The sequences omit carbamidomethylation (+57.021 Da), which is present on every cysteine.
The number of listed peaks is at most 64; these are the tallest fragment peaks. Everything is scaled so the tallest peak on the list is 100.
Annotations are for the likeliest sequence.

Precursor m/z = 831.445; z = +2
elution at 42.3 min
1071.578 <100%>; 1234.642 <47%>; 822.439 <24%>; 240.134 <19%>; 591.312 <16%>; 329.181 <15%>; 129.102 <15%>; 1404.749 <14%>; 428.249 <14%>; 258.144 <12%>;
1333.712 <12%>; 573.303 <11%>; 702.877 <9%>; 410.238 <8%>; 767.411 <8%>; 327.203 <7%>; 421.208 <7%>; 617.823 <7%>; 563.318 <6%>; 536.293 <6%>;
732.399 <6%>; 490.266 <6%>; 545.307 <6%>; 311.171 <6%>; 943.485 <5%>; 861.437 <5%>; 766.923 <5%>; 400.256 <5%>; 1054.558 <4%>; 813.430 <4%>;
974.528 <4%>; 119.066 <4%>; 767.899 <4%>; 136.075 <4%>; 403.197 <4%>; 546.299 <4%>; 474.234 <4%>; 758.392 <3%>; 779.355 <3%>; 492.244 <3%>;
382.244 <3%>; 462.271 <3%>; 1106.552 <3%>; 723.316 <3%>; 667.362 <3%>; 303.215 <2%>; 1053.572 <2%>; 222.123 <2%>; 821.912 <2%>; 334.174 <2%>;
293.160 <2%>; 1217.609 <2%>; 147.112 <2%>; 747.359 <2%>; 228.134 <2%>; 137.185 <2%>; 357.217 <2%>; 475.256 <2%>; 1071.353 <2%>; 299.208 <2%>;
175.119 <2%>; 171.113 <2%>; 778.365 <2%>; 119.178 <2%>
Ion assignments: {"y1-H2O": 129.10, "immonium Y": 136.08, "y1": 147.11, "internal AV": 171.11, "b2-H2O": 240.13, "b2": 258.14, "internal KAV": 299.21, "b3-H2O": 311.17, "b3": 329.18, "internal AVY": 334.17, "a4": 400.26, "b4-H2O": 410.24, "b4": 428.25, "internal KAVY": 462.27, "y9(2+)": 536.29, "y4": 546.30, "a5": 563.32, "b5-H2O": 573.30, "b5": 591.31, "y10(2+)": 617.82, "y11(2+)": 667.36, "y12(2+)": 702.88, "y6": 732.40, "b13(2+)": 758.39, "y13(2+)": 766.92, "parent-H2O(2+)": 822.44, "y7": 861.44, "y8": 974.53, "y9-H2O": 1053.57, "y9-NH3": 1054.56, "y9": 1071.58, "y10-NH3": 1217.61, "y10": 1234.64, "y11": 1333.71, "y12": 1404.75}
What it could be:
  EKAVYPIESVRENK [very high, 99%]
Modified residues: none
Formula: C73H120N20O24
Calculated mass: 1660.8784 Da
Share of listed intensity explained: 80%
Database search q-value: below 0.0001
Species: Bacteroides intestinalis

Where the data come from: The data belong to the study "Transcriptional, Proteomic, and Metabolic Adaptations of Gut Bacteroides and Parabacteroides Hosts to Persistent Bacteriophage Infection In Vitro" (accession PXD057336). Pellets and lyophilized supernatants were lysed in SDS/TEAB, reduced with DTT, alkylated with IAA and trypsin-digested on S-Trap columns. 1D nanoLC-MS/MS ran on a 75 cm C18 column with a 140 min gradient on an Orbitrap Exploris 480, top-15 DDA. Cleavage enzyme: trypsin. The instrument was Orbitrap Exploris 480, and the fragmentation method was HCD.